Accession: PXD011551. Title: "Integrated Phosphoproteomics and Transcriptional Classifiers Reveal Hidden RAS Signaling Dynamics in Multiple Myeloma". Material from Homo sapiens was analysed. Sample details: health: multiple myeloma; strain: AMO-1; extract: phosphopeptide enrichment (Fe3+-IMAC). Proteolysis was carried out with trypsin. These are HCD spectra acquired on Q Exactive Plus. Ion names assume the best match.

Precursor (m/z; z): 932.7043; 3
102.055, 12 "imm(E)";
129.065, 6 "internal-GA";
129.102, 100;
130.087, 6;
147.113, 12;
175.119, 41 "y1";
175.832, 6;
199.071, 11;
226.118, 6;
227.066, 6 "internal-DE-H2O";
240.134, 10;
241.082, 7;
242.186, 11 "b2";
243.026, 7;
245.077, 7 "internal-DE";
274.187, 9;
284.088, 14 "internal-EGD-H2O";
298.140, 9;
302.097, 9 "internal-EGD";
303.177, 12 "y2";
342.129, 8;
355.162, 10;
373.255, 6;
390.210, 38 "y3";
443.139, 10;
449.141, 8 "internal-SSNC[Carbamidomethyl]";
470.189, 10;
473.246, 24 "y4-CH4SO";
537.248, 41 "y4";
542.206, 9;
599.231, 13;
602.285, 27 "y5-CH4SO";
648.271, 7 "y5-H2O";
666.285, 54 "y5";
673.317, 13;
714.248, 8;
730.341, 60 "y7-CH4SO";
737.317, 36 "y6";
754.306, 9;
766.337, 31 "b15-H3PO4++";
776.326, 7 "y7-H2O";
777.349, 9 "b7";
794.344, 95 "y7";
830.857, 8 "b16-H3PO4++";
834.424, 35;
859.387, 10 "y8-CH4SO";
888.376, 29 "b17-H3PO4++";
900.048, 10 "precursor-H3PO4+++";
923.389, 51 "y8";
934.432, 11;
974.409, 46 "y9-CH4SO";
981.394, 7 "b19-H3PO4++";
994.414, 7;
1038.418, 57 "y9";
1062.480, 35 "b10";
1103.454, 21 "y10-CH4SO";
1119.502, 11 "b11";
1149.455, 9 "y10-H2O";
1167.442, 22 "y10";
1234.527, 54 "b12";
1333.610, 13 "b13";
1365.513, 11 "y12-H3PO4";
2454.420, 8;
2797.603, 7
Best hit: KLSSNC[Carbamidomethyl]SGVEGDVT[Phospho]DEDEGAEM[Oxidation]SQR
Assignment confidence: 0.99
Not ruled out: -
Precursor mass error: +0.4 ppm
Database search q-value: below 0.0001
Protein match: Inactive phospholipase C-like protein 2 (PLCL2, Q9UPR0)
Protein positions: 571-595